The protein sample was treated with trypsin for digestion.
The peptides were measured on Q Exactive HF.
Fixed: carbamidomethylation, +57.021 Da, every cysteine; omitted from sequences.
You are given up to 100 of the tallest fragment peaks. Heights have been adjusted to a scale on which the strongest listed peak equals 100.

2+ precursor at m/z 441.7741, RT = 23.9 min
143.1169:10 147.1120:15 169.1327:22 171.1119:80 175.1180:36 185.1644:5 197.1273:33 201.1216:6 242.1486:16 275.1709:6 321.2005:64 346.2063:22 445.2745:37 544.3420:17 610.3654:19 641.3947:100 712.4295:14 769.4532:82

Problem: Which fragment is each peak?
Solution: [(147.11, "y1"), (275.17, "y3"), (346.21, "y4"), (445.27, "y5"), (544.34, "y6"), (641.39, "y7"), (321.20, "y7++"), (712.43, "y8"), (769.45, "y9"), (171.11, "b2"), (242.15, "b3"), (201.12, "y2-NH3"), (143.12, "a2"), (169.13, "int PV-CO"), (197.13, "int PV")]

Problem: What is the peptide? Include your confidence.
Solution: IGAPVVAGAK
Assignment confidence: very high, 99%

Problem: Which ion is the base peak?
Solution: m/z 641.3947 represents y7, namely the last 7 residues (PVVAGAK), charge 1+.

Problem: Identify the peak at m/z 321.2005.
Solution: The ion at m/z 321.2005 is y7++, corresponding to the last 7 residues (PVVAGAK), charge 2+.

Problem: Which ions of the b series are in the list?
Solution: b2 and b3.

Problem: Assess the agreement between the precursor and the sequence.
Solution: The theoretical value, m/z 441.7740, yields a relative error of +0.2 ppm.